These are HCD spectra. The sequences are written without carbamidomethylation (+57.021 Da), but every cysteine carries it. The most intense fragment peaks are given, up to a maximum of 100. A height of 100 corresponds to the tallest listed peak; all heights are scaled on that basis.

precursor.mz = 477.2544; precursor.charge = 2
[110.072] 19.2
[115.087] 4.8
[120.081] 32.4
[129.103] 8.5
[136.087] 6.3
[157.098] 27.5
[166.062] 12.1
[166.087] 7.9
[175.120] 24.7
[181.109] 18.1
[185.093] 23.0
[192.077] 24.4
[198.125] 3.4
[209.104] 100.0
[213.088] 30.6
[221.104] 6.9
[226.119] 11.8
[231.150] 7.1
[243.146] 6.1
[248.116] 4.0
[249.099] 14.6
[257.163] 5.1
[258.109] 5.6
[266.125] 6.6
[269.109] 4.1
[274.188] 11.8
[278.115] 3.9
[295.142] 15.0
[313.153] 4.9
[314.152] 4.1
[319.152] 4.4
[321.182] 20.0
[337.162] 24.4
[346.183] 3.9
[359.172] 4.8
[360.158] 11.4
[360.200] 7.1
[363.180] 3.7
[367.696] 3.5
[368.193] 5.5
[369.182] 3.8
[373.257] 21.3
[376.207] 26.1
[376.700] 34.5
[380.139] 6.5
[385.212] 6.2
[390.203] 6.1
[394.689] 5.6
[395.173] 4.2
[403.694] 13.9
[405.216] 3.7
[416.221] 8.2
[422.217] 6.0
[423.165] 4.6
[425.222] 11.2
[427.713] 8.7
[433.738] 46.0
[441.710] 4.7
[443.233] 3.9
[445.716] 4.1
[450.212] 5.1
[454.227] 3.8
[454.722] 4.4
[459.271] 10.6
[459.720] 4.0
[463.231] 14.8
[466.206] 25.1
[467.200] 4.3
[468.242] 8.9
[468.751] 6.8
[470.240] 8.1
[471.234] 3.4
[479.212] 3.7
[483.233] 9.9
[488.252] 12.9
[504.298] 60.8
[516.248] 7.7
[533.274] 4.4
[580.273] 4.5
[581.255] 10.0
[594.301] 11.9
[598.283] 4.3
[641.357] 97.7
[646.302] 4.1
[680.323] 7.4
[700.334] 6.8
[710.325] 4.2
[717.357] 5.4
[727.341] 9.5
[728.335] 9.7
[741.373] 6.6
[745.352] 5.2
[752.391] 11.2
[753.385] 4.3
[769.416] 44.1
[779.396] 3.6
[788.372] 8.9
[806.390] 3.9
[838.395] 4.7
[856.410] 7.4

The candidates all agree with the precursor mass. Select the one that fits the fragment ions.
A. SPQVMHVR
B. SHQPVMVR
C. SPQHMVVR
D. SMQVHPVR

C = SPQHMVVR. b and y ions matched to peaks: 12 for A, 8 for B, 16 for C and 6 for D.

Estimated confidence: secure
Assigned peaks: imm. H at 110.072 | a2+ at 157.098 | y1+ at 175.120 | b2+ at 185.093 | int. PQ-CO at 198.125 | int. PQ at 226.119 | y2-NH3+ at 257.163 | int. QH at 266.125 | int. HM at 269.109 | y2+ at 274.188 | b3-H2O+ at 295.142 | b3+ at 313.153 | y5++ at 321.182 | int. PQH at 363.180 | y3+ at 373.257 | y6-NH3++ at 376.700 | y6++ at 385.212 | b7++ at 390.203 | a4+ at 422.217 | y7-NH3++ at 425.222 | y7++ at 433.738 | b4+ at 450.212 | y4+ at 504.298 | b5+ at 581.255 | y5+ at 641.357 | b6+ at 680.323 | y6-NH3+ at 752.391 | y6+ at 769.416 | b7+ at 779.396